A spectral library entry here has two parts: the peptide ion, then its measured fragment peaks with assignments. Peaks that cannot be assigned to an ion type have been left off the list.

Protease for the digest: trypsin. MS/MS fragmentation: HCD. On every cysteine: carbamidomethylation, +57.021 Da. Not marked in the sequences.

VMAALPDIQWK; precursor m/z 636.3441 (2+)
147.112 8 y1
159.092 7 immonium W
203.121 60 a2
231.116 39 b2
256.166 11 int AAL
274.122 28 int MAA
302.153 35 b3
326.172 14 int LPD
333.192 18 y2
345.195 7 a4
373.190 14 b4
387.208 7 int MAAL
443.242 9 y3-H2O
444.228 9 y3-NH3
454.230 30 int PDIQ
461.251 9 y3
574.334 20 y4
689.360 7 y5
786.416 100 y6
899.491 15 y7
970.534 12 y8
1041.572 29 y9
Confidence: 0.99

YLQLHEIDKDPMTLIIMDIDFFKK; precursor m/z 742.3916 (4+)
147.112 11 y1
201.105 18 int PM-CO
215.139 10 int TL
229.099 9 int PM
249.159 62 a2
275.207 30 y2
276.171 11 int FK
277.153 8 b2
312.139 9 int PMT-H2O
330.146 12 int PMT
360.159 8 int IMD
376.189 10 int IDF
405.213 22 b3
422.278 27 y3
443.234 10 int PMTL
491.210 8 int DIDF
522.266 10 y8++
569.346 36 y4
578.805 8 y9++
628.318 17 b10++
684.374 40 y5
783.886 23 b13-H2O++
784.386 40 b13-H2O++ 13C
792.890 22 b13++
793.393 30 b13++ 13C
797.455 35 y6
840.432 31 b14-H2O++
849.429 57 b14++
897.481 9 b7
905.975 21 b15++
912.481 83 y7
962.512 10 b16++
1012.511 22 b8
1025.499 9 y8-H2O
1043.521 100 y8
1156.606 69 y9
1255.639 35 b10
1269.689 20 y10
1270.693 29 y10 13C
Confidence: 0.99